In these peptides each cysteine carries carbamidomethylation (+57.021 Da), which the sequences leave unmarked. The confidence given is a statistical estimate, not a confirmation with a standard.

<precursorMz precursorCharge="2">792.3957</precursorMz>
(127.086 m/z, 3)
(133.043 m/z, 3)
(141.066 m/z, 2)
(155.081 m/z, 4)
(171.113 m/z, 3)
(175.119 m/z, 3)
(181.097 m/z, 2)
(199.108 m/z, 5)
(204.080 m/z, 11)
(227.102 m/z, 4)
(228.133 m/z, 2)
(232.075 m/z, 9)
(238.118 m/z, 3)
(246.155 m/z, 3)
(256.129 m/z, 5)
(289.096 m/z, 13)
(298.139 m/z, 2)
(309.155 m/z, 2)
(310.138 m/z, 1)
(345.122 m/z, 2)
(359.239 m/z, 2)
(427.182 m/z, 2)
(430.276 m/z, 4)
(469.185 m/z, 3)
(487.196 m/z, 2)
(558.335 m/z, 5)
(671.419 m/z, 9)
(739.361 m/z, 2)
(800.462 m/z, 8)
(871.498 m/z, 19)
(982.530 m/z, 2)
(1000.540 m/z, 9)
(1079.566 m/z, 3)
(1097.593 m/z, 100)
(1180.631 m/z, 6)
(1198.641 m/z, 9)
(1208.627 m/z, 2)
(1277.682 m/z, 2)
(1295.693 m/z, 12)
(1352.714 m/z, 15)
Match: CAGPTPEAELQALAR (confidence 99%)
Mods: only the fixed ones
Theoretical neutral mass: 1582.7773 Da
Precursor error: -0.3 ppm
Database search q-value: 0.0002
Peak assignments:
int(GP-CO): 127.09
a1: 133.04
int(GP): 155.08
int(PT-CO): 171.11
y1: 175.12
int(PT-H2O): 181.10
int(PT): 199.11
a2: 204.08
int(PE): 227.10
b2: 232.08
int(GPT-H2O): 238.12
y2: 246.16
int(GPT): 256.13
b3: 289.10
int(PEA): 298.14
y3: 359.24
int(PEAE): 427.18
y4: 430.28
b5-H2O: 469.19
b5: 487.20
y5: 558.34
y6: 671.42
y7: 800.46
y8: 871.50
y9-H2O: 982.53
y9: 1000.54
y10: 1097.59
y11-H2O: 1180.63
y11: 1198.64
y12-H2O: 1277.68
y12: 1295.69
y13: 1352.71

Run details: Proteolysis: trypsin. The spectra were recorded on Orbitrap Fusion Lumos.